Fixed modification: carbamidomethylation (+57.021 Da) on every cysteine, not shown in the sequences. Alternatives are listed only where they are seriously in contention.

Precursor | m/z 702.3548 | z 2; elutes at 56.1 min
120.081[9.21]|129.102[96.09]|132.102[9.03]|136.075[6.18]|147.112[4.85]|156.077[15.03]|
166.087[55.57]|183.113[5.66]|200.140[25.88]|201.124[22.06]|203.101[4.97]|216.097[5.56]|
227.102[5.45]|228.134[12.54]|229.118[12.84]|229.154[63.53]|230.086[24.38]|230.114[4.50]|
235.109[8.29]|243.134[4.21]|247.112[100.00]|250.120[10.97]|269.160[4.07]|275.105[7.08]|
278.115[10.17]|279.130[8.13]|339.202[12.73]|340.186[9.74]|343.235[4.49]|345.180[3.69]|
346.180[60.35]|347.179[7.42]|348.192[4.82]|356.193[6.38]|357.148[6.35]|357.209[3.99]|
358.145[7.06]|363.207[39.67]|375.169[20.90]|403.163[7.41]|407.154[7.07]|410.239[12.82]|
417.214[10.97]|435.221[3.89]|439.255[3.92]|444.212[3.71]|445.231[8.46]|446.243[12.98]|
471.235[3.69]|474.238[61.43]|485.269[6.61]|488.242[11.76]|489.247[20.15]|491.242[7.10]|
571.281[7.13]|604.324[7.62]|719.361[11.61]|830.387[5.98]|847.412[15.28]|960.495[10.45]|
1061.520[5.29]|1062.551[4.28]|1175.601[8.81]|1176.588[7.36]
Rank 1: VENTLQDLEQSK
Probability: 0.90
Other candidates: none close
Mods: none
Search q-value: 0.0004
From protein: Activating signal cointegrator 1 complex subunit 3 (snrnp200, B0S754)
Protein's organism: Danio rerio
Neutral mass: 1402.695 Da
Cleavage: one end was not made by the enzyme
Peaks accounted for: {"147.112": "y1", "491.242": "y4", "604.324": "y5", "719.361": "y6", "847.412": "y7", "960.495": "y8", "1175.601": "y10", "229.118": "b2", "444.212": "b4", "129.102": "y1-18", "345.180": "y3-17", "830.387": "y7-17", "201.124": "a2"}

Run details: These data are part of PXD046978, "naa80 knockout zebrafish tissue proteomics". Derived from Danio rerio. Recorded for this sample: material: gut; genotype: wild type. Digestion: trypsin. Run on Orbitrap Exploris 480, fragmented with HCD.